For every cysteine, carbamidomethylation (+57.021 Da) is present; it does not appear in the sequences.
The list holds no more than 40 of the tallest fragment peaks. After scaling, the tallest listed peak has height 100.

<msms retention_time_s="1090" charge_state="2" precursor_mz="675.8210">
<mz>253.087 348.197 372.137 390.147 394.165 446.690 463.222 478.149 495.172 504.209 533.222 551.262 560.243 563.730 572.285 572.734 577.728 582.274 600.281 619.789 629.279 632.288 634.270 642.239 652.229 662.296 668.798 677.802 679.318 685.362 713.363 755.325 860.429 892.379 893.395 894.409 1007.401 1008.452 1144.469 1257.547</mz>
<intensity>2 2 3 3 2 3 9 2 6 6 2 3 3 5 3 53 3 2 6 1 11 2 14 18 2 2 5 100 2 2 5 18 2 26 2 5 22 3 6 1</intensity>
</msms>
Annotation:
551.26,y4
679.32,y5 +Q
894.41,y7 +SQ
1008.45,y8 +N
662.30,y5-17
560.24,y9-17^2+
Sequences that fit:
  ITQNSQQCMLK, moderate

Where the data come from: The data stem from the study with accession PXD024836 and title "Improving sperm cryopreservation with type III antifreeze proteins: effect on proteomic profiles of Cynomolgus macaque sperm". Recorded for this sample: organism: Macaca fascicularis; material: sperm. The enzyme used for digestion was trypsin. The spectra were recorded on timsTOF Pro.